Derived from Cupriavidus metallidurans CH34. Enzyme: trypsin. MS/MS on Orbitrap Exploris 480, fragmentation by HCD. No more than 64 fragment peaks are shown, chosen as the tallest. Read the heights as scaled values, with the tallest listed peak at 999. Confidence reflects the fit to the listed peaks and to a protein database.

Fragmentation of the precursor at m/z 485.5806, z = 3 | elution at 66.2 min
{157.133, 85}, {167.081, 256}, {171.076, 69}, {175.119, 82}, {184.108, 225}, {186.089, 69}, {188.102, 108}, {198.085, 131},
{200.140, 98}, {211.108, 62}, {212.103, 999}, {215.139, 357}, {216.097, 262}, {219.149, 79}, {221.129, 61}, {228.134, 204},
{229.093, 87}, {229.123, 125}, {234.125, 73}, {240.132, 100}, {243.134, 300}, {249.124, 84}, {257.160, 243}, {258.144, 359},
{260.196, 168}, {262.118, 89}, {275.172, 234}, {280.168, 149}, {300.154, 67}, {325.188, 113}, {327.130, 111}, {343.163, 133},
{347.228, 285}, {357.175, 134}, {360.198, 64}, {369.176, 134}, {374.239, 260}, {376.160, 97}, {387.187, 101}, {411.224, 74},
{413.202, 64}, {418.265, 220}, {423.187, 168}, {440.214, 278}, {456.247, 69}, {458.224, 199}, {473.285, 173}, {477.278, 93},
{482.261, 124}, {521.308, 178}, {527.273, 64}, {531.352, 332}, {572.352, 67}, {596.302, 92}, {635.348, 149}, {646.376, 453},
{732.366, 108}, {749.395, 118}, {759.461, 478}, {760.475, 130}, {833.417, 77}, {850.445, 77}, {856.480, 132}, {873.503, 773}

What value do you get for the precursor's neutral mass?
Computed: 1453.720 Da. Method: (m/z − 1.00728) × 3.

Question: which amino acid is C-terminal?
K, that is, lysine.

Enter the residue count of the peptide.
It has 12 residues.

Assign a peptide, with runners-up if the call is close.
- LENTFTNNFVQK (0.99)

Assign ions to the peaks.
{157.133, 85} [unknown], {167.081, 256} [unknown], {171.076, 69} [unknown], {175.119, 82} [unknown], {184.108, 225} [unknown], {186.089, 69} [unknown], {188.102, 108} [unknown], {198.085, 131} [unknown],
{200.140, 98} [unknown], {211.108, 62} [unknown], {212.103, 999} [unknown], {215.139, 357} [a2], {216.097, 262} [unknown], {219.149, 79} [unknown], {221.129, 61} [unknown], {228.134, 204} [unknown],
{229.093, 87} [unknown], {229.123, 125} [unknown], {234.125, 73} [unknown], {240.132, 100} [unknown], {243.134, 300} [b2], {249.124, 84} [unknown], {257.160, 243} [y2-H2O], {258.144, 359} [y2-NH3],
{260.196, 168} [unknown], {262.118, 89} [unknown], {275.172, 234} [y2], {280.168, 149} [unknown], {300.154, 67} [unknown], {325.188, 113} [unknown], {327.130, 111} [unknown], {343.163, 133} [unknown],
{347.228, 285} [unknown], {357.175, 134} [b3], {360.198, 64} [unknown], {369.176, 134} [unknown], {374.239, 260} [y3], {376.160, 97} [int(NNF)], {387.187, 101} [unknown], {411.224, 74} [unknown],
{413.202, 64} [unknown], {418.265, 220} [unknown], {423.187, 168} [unknown], {440.214, 278} [b4-H2O], {456.247, 69} [unknown], {458.224, 199} [b4], {473.285, 173} [unknown], {477.278, 93} [unknown],
{482.261, 124} [unknown], {521.308, 178} [y4], {527.273, 64} [unknown], {531.352, 332} [unknown], {572.352, 67} [unknown], {596.302, 92} [unknown], {635.348, 149} [y5], {646.376, 453} [unknown],
{732.366, 108} [y6-NH3], {749.395, 118} [y6], {759.461, 478} [unknown], {760.475, 130} [unknown], {833.417, 77} [y7-NH3], {850.445, 77} [y7], {856.480, 132} [unknown], {873.503, 773} [unknown]

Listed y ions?
y2, y3, y4, y5, y6 and y7.

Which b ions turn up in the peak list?
b2, b3 and b4.

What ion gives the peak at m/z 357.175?
The peak at m/z 357.175 is assigned to b3, which represents the first 3 residues (LEN), charge 1+.